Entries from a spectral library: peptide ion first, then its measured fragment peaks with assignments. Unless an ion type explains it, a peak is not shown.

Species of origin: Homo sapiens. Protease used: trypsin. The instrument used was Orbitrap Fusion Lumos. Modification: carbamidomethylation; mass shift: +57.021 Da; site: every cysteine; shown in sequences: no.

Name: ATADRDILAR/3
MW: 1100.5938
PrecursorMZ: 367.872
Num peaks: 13
112.087 15 R-NH3 immonium
145.097 22 a2
158.093 15 y1-NH3
173.091 10 b2
175.120 78 y1
226.119 15 b3-H2O
244.128 10 b3
359.240 22 y3
372.230 37 y6++
421.227 11 y7-NH3++
465.262 100 y8++
472.327 13 y4
515.788 48 y9++
Confidence in the match: 0.99

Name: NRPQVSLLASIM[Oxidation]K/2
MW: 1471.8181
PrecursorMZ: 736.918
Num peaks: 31
101.071 5 Q immonium
129.102 13 y1-H2O
130.086 5 y1-NH3
147.113 14 y1
230.150 11 y2-CH4SO
254.124 7 b2-NH3
271.151 7 b2
294.149 20 y2
343.236 3 y3-CH4SO
389.219 4 b7-H2O++
398.227 3 b7++
407.230 5 y3
430.265 4 y4-CH4SO
454.768 6 b8++
490.288 8 b9++
494.260 4 y4
524.800 9 b10-H2O++
567.336 3 a5
595.324 4 b5
682.363 3 b6
704.917 100 precursor-CH4SO++
727.911 3 precursor-H2O++
728.406 4 precursor-NH3++
795.441 9 b7
908.531 8 b8
951.575 4 a9
979.574 12 b9
1048.584 9 b10-H2O
1066.608 17 b10
1151.690 16 a11
1179.674 17 b11
Confidence in the match: 0.99

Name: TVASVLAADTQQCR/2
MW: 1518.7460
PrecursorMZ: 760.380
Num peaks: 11
101.071 21 Q immonium
173.129 37 a2
175.120 22 y1
201.123 42 b2
341.182 34 b4-H2O
573.255 25 y4-H2O
692.316 50 y5
807.336 25 y6
878.375 72 y7
949.419 100 y8
1062.506 97 y9
Confidence in the match: 0.99

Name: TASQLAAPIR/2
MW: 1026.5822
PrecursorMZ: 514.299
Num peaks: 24
101.072 6 Q immonium
145.098 31 a2
173.093 38 b2
175.120 9 y1
198.088 4 int. SQ-H2O
216.098 31 int. SQ
242.115 5 b3-H2O
260.125 5 b3
329.183 8 int. SQL
370.174 9 b4-H2O
385.257 27 y3
388.184 8 b4
419.251 5 y8-H2O++
419.746 7 y8-NH3++
428.258 4 y8++
456.295 38 y4
483.258 5 b5-H2O
501.270 7 b5
505.297 7 precursor-H2O++
527.332 100 y5
640.416 72 y6
768.477 17 y7
838.482 5 y8-NH3
855.507 48 y8
Confidence in the match: 0.99

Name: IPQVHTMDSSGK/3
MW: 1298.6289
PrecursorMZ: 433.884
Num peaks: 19
101.070 8 Q immonium
110.072 46 H immonium
129.103 100 y1-H2O
130.087 33 y1-NH3
147.113 58 y1
183.147 20 a2
204.133 14 y2
325.187 8 int. PQV
378.198 15 y4
396.186 18 y11+++
493.224 11 y5
536.248 9 y10-H2O++
536.741 13 y10-NH3++
584.771 11 y11-H2O++
593.782 35 y11++
624.263 16 y6
725.307 21 y7
862.369 25 y8
961.445 9 y9
Confidence in the match: 0.99